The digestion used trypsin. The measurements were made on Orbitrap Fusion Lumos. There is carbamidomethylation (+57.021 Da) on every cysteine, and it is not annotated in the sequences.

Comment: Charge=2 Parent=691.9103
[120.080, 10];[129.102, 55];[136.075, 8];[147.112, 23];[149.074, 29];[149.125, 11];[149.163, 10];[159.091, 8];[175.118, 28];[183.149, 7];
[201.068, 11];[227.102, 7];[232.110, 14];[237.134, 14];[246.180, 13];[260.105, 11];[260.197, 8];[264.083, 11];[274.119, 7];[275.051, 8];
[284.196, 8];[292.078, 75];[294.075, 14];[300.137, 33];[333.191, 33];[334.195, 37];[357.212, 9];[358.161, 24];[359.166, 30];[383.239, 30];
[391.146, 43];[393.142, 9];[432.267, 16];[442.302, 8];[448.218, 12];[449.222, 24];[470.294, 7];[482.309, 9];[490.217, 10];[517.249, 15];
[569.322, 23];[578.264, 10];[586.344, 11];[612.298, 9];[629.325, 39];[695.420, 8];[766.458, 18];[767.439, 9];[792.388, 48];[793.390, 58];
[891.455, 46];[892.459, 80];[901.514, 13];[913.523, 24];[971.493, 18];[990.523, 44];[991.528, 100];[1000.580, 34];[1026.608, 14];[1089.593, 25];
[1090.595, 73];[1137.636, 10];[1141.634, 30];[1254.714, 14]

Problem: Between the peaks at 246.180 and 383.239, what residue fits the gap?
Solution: gap=137.059; residue=histidine (H); residue mass=137.059

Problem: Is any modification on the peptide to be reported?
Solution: No.

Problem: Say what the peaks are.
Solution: 147.112 y1+ | 246.180 y2+ | 383.239 y3+ | 482.309 y4+ | 695.420 y6+ | 766.458 y7+ | 913.523 y8+ | 1026.608 y9+ | 1141.634 y10+ | 1254.714 y11+ | 357.212 b3+ | 470.294 b4+ | 901.514 b8+ | 1000.580 b9+ | 1137.636 b10+ | 569.322 b10++ | 129.102 y1-H2O+ | 442.302 a4+ | 120.080 imm F

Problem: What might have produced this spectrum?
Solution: KLDLFANVVHVK
Confidence: 0.99
Other contenders: -
Probably mixed in: MCVVVYPEVER, charge 2, m/z 690.84; its peaks: 175.118 y1+ | 292.078 b2+ | 391.146 b3+ | 490.217 b4+ | 629.325 y5+ | 792.388 y6+ | 891.455 y7+ | 990.523 y8+ | 1089.593 y9+